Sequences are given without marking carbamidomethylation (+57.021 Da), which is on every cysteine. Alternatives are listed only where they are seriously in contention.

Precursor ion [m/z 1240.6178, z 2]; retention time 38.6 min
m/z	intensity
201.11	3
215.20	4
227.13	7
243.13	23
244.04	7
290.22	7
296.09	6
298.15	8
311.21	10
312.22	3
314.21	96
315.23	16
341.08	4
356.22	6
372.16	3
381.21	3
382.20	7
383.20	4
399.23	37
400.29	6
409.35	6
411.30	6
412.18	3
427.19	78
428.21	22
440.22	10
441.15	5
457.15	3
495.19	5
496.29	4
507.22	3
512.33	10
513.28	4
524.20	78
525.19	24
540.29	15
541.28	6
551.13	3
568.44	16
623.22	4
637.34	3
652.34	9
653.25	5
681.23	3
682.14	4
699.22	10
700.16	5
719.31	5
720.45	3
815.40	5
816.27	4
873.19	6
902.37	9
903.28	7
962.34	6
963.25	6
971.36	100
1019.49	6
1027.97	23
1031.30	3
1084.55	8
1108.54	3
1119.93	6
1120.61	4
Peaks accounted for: y2 +DR 290.22; y4 +PH 524.20; y5 +K 652.34; y6 +Y 815.40; y7 +S 902.37; y16^2 971.36; b2 +IE 243.13; b3 +A 314.21; b5 +LL 540.29; b6 +P 637.34; y4-NH3 507.22; b3-H2O 296.09; a2 215.20; a4 399.23; a5 512.33; y3 or b4 427.19; y17^2 or b18^2 1027.97; y4 iso1 525.19; b5 iso1 541.28; y5 iso1 653.25
Candidate peptides: {"IEALLPVNEQMPNESYKPHDR": "high"}
Molecular formula: C108H170N30O35S; Calculated monoisotopic mass: 2479.2166 Da; Mass error: +1.8 ppm; Intensity explained: 67%; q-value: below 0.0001

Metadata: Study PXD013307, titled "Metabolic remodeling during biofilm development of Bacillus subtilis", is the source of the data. Material from Bacillus subtilis subsp. subtilis NCIB 3610 = ATCC 6051 = DSM 10 was analysed. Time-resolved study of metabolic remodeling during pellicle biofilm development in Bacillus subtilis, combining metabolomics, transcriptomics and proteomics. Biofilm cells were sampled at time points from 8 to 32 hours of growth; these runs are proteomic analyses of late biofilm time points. Sample details: strain: NCIB 3610; material: pellicle biofilm cells; time: 28 h. Cleavage enzyme: trypsin. The technique used to fragment the peptides was HCD. The fragment scans are low resolution (about ±0.5 m/z).